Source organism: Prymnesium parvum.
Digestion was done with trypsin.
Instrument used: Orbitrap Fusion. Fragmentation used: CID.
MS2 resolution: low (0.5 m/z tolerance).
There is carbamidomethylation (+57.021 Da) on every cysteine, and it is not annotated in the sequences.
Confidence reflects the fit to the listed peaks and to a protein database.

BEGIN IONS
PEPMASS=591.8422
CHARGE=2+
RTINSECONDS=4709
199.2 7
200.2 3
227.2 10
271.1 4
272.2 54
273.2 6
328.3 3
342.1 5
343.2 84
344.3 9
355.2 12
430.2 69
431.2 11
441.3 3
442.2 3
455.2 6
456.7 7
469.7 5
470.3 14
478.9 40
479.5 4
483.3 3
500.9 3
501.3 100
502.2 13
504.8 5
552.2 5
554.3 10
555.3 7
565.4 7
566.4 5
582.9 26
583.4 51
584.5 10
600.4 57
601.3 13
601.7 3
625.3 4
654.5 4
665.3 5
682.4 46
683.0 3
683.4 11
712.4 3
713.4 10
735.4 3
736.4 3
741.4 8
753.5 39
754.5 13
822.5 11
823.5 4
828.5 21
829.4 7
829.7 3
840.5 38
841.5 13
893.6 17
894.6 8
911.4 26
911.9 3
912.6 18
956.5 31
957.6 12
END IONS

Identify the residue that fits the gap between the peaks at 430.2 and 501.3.
The gap equals 71.1 and corresponds to alanine (A), which has a residue mass of 71.0.

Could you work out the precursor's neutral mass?
Taking the proton mass 1.00728 off the m/z and then multiplying by 2 gives 1181.670 Da.

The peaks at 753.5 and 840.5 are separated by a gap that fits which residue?
Measured gap 87.0 versus residue mass 87.0: a match to serine (S).

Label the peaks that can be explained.
501.3 y5, 343.2 y3, 430.2 y4, 600.4 y6, 272.2 y2, 682.4 b6, 478.9 y9++, 753.5 b7, 840.5 b8, 956.5 y9, 911.4 b9, 582.9 precursor-H2O++, 828.5 y8, 893.6 b9-H2O, 470.3 b4, 841.5 b8 M+1, 601.3 y6 M+1, 502.2 y5 M+1, 754.5 b7 M+1, 957.6 y9 M+1, 355.2 b3, 822.5 b8-H2O, 431.2 y4 M+1, 227.2 b2, 713.4 y7, 894.6 b9-H2O M+1, 199.2 a2, 829.4 y8 M+1, 565.4 b5-H2O, 665.3 b6-NH3, 654.5 a6, 736.4 b7-NH3, 483.3 y5-H2O, 735.4 b7-H2O

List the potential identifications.
- LLQDLVASAPR [99%]

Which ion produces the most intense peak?
m/z 501.3, ion y5, the last 5 residues (ASAPR), charge 1+.

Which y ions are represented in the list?
y2, y3, y4, y5, y6, y7, y8 and y9.

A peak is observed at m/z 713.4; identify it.
Ion: y7. m/z: 713.4. Corresponds to the last 7 residues (LVASAPR), charge 1+.

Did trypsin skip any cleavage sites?
None present.